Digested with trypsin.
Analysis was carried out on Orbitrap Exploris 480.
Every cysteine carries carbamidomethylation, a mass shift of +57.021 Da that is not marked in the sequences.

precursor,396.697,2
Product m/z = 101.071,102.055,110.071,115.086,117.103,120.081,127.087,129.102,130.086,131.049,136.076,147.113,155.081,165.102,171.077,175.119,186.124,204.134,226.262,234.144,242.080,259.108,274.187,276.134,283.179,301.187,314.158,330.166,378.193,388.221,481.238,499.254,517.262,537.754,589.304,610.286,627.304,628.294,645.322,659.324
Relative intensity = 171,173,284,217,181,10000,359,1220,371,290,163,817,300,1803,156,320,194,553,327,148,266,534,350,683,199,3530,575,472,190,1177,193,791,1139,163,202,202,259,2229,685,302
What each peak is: 147.11 -> y1 +K | 204.13 -> y2 +G | 301.19 -> y3 +P | 388.22 -> y4 +S | 517.26 -> y5 +E | 645.32 -> y6 +Q | 276.13 -> b2 +FQ | 129.10 -> y1-H2O | 130.09 -> y1-NH3 | 186.12 -> y2-H2O | 283.18 -> y3-H2O | 499.25 -> y5-H2O | 627.30 -> y6-H2O | 628.29 -> y6-NH3 | 314.16 -> y6-H2O^2 | 259.11 -> b2-NH3 | 127.09 -> internal-PG-CO | 155.08 -> internal-PG | 101.07 -> immonium Q | 102.06 -> immonium E | 120.08 -> immonium F
Putative peptide: FQESPGK 99%
Chemical formula: C35H53N9O12; Theoretical neutral mass: 791.3814 Da; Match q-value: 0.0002; Precursor neutral mass: 791.379 Da; Order not fixed by the main ion series: none